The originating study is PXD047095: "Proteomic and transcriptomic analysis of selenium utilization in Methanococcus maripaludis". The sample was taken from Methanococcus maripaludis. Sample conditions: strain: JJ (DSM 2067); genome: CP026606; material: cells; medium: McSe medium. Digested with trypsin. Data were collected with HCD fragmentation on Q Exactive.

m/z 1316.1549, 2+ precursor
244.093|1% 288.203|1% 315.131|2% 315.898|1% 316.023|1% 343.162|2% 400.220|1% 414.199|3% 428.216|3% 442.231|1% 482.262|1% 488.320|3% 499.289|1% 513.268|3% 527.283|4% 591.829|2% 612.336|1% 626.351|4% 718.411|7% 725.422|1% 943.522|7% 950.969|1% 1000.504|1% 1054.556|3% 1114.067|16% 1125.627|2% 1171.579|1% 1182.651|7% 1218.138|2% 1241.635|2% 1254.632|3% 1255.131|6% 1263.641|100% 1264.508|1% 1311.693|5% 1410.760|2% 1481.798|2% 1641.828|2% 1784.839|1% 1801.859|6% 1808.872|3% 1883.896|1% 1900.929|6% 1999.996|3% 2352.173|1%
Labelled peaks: nothing assigned
Shortlist: no reliable match
Neutral mass: 2630.295 Da